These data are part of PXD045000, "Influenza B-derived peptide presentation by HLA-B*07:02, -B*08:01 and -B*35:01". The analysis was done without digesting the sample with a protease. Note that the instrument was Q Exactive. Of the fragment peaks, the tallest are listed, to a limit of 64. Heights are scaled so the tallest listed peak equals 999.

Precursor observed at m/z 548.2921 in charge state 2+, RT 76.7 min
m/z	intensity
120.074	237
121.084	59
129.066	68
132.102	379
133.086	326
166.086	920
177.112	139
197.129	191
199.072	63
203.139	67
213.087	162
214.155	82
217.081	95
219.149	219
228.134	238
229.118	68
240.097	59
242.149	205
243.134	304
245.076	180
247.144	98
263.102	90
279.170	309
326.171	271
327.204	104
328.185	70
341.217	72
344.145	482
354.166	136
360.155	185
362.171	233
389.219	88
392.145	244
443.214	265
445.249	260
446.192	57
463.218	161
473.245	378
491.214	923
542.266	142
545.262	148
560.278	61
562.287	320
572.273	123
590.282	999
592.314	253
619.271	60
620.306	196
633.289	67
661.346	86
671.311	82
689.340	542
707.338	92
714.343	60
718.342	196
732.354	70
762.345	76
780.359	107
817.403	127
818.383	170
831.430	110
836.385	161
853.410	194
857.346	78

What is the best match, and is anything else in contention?
VFDEVVQIF (almost certain, 99%)

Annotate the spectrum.
y1 +F: 166.086
y2 +I: 279.170
b2 +VF: 247.144
b3 +D: 362.171
b4 +E: 491.214
b5 +V: 590.282
b7 +VQ: 817.403
y3-18: 389.219
y7-18: 831.430
b5-18: 572.273
a2: 219.149
a4: 463.218
a5: 562.287
internal VVQ: 327.204
internal EVV: 328.185
internal VQI: 341.217
internal DEV: 344.145
internal FDE: 392.145
internal DEVV: 443.214